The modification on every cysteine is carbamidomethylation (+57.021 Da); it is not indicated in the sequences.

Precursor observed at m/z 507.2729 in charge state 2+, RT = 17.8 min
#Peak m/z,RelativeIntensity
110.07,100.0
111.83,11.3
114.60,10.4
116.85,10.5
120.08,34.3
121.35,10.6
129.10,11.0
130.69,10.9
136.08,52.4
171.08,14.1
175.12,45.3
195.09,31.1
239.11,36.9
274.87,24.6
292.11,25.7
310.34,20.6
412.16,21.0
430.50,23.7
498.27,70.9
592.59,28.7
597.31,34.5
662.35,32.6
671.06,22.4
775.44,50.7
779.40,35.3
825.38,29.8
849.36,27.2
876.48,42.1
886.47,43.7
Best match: HTLAEVSTR
Estimated confidence: 99%
Modifications: none; Elemental formula: C42H72N14O15; Precursor error: +1.1 ppm; Intensity explained: 41%; Backbone bonds with an ion: 4 of 8; Measured neutral mass: 1012.531 Da; Residues whose order the peaks leave open: A4-T8
Peak labels:
175.12  y1 +R
662.35  y6
775.44  y7 +L
876.48  y8 +T
239.11  b2 +HT
498.27  parent-H2O++
110.07  imm. H

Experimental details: Sample conditions: run type: standard. The fragments were produced by HCD. Origin: chemical peptide synthesis.